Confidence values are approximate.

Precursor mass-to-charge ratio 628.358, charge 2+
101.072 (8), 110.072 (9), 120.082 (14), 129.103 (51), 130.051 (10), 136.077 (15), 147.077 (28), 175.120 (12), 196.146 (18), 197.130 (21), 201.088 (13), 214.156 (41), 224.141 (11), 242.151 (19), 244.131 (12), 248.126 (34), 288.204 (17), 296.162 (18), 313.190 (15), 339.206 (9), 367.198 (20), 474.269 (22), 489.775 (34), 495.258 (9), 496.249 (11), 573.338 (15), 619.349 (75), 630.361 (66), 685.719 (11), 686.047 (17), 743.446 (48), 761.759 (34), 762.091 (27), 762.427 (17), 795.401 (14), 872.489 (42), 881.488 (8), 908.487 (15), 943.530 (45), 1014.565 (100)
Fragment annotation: 175.120: y1, 288.204: y2, 474.269: y4, 573.338: y5, 630.361: y6, 743.446: y7, 872.489: y8, 943.530: y9, 1014.565: y10, 242.151: b2, 313.190: b3, 224.141: b2-H2O, 296.162: b3-NH3, 367.198: b4-NH3, 495.258: b5-H2O, 101.072: a1, 214.156: a2, 619.349: precursor-H2O^2, 201.088: AE internal
Interpretation: QLAAELGVGEIR [99%]
Chemical formula: C54H94N16O18
Calculated monoisotopic mass: 1254.6932 Da
Intensity explained: 59%
Bonds covered: 9 of 11
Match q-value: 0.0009
Observed mass: 1254.701 Da
Order not shown by the fragments: Q1-L2, G9-E10

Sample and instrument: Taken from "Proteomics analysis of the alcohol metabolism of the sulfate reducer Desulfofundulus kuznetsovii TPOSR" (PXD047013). The sample originates from Desulfofundulus sp. TPOSR. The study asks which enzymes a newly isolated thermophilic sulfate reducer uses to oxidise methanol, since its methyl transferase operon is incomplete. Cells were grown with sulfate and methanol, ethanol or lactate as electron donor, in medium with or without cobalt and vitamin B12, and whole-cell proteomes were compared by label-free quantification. Sample details: strain: TPOSR (DSM 110707); genome: GCF_011393055.1; material: cells; treatment: methanol (20 mM) as electron donor; time: mid-exponential phase. The enzyme used for digestion was trypsin. Setup: Orbitrap Exploris 480, HCD.